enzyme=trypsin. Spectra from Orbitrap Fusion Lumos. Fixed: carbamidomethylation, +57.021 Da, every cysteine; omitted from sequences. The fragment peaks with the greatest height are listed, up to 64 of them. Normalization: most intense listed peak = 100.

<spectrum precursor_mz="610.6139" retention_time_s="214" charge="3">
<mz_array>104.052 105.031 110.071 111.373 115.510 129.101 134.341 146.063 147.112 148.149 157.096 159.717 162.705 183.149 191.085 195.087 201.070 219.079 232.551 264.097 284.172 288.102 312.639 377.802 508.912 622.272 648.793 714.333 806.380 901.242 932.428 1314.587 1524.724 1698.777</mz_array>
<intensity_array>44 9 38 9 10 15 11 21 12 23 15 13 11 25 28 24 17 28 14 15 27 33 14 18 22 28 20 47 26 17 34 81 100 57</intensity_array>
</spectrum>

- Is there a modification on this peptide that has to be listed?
  Negative.

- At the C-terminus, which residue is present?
  Lysine (K).

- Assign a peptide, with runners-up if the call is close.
  MSSPLASSHNSQTSMHK
ID confidence: 0.99

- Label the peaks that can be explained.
  1524.724 is y14, 1314.587 is y12, 1698.777 is y16, 714.333 is y13++, 104.052 is Imm-M, 110.071 is Imm-H, 932.428 is y8, 288.102 is b3-H2O, 191.085 is a2, 622.272 is y11++, 219.079 is b2, 284.172 is y2, 806.380 is y15++, 508.912 is y14+++, 648.793 is y12-H2O++, 201.070 is b2-H2O, 129.101 is y1-H2O, 147.112 is y1